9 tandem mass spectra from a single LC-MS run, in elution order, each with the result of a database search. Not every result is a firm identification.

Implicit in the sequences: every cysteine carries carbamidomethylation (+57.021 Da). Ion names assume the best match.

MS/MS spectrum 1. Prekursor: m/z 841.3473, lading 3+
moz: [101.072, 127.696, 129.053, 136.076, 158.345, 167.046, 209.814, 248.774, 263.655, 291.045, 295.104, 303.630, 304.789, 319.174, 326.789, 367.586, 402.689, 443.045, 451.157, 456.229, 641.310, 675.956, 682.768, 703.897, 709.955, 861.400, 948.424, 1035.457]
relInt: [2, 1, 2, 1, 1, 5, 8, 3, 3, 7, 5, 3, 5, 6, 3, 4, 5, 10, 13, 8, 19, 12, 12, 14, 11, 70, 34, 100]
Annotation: none
Leading candidate: not identified
Precursor neutral mass: 2521.020 Da

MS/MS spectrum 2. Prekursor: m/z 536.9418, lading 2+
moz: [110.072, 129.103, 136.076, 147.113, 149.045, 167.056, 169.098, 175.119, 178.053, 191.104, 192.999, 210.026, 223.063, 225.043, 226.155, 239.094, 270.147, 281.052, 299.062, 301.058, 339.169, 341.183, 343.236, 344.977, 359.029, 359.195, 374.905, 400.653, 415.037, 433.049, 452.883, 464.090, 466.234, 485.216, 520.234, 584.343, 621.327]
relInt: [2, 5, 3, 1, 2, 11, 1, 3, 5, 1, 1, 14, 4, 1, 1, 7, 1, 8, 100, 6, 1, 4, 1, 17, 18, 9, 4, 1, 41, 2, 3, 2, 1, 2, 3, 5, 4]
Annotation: none
Leading candidate: no confident match
Precursor neutral mass: 1071.869 Da

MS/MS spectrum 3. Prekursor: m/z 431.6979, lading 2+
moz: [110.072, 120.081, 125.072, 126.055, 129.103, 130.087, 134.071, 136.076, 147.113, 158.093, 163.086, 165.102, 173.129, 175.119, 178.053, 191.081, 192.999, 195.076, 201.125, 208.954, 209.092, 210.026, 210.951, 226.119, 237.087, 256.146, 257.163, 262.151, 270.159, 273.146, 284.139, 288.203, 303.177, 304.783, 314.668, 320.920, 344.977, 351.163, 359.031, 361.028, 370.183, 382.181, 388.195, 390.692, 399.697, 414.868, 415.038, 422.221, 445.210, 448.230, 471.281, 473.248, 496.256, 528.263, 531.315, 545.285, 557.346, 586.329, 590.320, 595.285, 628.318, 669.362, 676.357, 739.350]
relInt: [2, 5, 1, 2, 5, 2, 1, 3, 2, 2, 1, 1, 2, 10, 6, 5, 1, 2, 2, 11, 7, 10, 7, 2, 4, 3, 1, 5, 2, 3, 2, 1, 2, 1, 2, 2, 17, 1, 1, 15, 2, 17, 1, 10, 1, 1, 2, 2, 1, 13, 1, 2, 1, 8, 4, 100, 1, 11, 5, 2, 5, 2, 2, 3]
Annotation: none
Leading candidate: unknown
Precursor neutral mass: 861.381 Da

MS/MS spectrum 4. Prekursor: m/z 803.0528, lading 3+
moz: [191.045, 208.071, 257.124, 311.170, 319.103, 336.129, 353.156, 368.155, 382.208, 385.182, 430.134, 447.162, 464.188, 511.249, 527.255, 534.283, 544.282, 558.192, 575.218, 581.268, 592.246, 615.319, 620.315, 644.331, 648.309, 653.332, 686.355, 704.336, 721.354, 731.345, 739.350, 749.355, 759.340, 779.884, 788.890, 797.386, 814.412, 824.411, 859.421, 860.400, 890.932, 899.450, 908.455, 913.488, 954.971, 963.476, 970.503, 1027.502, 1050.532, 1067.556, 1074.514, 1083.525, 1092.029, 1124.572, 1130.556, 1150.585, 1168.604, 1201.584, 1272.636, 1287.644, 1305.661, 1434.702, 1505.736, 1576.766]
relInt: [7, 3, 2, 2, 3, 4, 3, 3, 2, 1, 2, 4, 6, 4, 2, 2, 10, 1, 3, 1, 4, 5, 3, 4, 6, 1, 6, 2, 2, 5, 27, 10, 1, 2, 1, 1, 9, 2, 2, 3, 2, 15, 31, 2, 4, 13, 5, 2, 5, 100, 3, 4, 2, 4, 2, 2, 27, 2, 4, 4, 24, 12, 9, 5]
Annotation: none
Leading candidate: no peptide assigned
Precursor neutral mass: 2406.137 Da

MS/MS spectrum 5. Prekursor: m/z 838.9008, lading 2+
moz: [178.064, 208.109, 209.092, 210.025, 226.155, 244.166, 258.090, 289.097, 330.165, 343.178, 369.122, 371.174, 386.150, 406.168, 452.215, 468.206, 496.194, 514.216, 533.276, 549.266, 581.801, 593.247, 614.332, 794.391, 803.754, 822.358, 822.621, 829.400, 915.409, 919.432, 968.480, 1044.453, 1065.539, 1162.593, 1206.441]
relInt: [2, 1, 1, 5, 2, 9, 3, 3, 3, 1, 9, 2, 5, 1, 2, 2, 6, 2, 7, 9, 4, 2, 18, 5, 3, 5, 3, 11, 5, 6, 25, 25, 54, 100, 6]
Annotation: none
Leading candidate: unassigned
Precursor neutral mass: 1675.787 Da

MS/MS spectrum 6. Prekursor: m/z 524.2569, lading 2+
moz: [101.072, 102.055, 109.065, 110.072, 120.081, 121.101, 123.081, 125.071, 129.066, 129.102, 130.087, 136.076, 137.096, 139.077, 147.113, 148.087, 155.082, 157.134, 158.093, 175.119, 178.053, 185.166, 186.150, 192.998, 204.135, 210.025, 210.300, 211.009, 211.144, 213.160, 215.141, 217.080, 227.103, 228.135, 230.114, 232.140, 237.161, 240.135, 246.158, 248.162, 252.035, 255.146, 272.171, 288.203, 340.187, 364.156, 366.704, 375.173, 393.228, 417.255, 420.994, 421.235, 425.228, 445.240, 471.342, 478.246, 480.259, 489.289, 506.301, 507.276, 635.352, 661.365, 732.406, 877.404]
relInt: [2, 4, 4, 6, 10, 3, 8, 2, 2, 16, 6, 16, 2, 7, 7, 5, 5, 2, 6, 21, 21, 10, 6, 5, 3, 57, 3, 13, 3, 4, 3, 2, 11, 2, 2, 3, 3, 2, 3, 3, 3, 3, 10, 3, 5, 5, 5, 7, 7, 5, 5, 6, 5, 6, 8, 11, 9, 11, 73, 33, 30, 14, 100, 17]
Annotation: 175.119 [y_1], 246.158 [y_2], 393.228 [y_3], 506.301 [y_4], 635.352 [y_5], 732.406 [y_6], 366.704 [y_6++], 158.093 [y_1-NH3], 489.289 [y_4-NH3], 102.055 [a_1], 227.103 [PE internal], 340.187 [PEL internal], 120.081 [imm F]
Leading candidate: EADPELFAR
Confidence: probable
Alternative assignments: none
PTMs: none; Mass error: -3.8 ppm; Bond coverage: 6 of 8; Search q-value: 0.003; Precursor neutral mass: 1046.499 Da

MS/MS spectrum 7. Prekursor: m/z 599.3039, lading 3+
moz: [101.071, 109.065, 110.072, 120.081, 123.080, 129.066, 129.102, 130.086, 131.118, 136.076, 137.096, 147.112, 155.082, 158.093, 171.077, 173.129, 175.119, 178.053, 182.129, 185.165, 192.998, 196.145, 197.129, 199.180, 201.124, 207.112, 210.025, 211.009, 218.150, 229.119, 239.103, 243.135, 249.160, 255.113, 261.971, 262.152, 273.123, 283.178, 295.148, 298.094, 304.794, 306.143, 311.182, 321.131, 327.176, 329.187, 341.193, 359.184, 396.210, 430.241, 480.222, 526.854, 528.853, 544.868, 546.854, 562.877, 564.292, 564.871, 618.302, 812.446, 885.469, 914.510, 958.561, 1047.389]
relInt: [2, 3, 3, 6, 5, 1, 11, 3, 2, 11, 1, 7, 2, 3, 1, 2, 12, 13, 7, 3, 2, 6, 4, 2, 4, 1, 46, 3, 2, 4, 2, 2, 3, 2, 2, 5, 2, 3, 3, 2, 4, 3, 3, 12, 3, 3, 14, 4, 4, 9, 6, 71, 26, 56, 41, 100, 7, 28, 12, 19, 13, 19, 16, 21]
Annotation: none
Leading candidate: unassigned
Precursor neutral mass: 1794.890 Da

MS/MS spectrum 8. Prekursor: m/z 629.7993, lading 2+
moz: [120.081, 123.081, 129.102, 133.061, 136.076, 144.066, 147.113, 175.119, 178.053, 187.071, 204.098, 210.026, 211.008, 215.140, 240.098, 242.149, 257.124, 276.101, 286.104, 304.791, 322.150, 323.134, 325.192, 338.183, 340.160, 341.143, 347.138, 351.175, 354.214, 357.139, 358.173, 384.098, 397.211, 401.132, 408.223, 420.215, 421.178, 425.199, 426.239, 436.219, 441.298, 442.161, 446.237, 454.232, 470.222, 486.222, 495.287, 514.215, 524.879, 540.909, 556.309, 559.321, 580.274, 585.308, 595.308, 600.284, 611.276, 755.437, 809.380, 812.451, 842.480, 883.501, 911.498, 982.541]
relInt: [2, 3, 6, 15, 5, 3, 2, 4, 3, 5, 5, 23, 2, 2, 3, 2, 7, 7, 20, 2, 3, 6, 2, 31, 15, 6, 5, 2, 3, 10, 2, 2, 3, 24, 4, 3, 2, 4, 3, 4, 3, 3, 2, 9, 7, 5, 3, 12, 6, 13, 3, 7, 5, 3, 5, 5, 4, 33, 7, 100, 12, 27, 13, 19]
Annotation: none
Leading candidate: no confident match
Precursor neutral mass: 1257.584 Da

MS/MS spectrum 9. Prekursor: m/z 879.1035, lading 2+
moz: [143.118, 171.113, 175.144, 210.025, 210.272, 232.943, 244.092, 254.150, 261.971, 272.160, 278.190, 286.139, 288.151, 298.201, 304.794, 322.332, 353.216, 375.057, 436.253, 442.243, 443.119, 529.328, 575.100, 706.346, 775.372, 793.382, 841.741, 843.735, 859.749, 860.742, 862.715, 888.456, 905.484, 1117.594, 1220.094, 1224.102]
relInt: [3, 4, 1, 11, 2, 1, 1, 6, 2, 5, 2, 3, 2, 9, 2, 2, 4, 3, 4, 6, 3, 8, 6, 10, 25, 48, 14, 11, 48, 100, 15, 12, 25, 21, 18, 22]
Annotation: none
Leading candidate: unidentified
Precursor neutral mass: 1756.192 Da

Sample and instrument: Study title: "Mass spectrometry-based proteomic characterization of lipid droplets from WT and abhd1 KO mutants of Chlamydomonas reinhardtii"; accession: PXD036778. The biological source of the sample is Chlamydomonas reinhardtii. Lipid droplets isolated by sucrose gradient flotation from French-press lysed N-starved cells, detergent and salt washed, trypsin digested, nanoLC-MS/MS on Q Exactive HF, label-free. enzyme=trypsin. Measured on Q Exactive HF.